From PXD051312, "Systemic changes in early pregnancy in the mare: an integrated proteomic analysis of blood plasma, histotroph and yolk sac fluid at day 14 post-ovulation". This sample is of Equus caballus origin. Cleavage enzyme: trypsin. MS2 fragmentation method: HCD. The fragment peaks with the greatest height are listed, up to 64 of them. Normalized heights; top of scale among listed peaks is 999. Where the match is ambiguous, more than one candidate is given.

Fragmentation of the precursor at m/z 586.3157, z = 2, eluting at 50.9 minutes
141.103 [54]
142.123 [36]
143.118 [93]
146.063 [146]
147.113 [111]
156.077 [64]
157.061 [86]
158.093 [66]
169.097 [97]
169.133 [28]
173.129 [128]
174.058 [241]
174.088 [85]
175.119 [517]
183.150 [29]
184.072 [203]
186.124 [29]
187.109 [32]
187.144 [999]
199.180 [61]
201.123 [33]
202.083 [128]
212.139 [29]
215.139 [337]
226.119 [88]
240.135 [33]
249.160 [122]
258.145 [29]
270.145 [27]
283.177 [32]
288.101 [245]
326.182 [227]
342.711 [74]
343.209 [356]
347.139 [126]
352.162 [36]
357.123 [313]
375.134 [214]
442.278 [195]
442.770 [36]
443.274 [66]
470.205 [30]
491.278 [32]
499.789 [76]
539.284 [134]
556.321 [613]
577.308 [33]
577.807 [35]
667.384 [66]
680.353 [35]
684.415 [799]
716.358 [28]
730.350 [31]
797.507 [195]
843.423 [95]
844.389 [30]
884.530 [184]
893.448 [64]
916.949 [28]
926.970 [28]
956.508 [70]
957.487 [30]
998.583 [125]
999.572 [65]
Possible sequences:
#1 (ac)-MNSIKNVPAR 99%
Elemental formula: C49H86N16O15S; Precursor error: -0.9 ppm; Explained intensity: 66%; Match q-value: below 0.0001; Residues whose order the peaks leave open: P8-A9
Interpreted peaks:
- 175.12: y1 +R
- 343.21: y3 +PA
- 442.28: y4 +V
- 556.32: y5 +N
- 684.42: y6 +K
- 342.71: y6(2+)
- 797.51: y7 +I
- 884.53: y8 +S
- 442.77: y8(2+)
- 998.58: y9 +N
- 499.79: y9(2+)
- 174.06: b1 +(ac)-M
- 288.10: b2 +N
- 375.13: b3 +S
- 730.35: b6 +IKN
- 158.09: y1-NH3
- 326.18: y3-NH3
- 667.38: y6-NH3
- 491.28: y9-NH3(2+)
- 357.12: b3-H2O
- 470.21: b4-H2O
- 146.06: a1
- 347.14: a3
- 577.31: p-H2O(2+)
- 577.81: p-NH3(2+)
- 141.10: internal PA-CO
- 169.10: internal PA
- 173.13: internal SI-CO
- 174.09: internal NS-CO
- 184.07: internal NS-H2O
- 201.12: internal SI
- 202.08: internal NS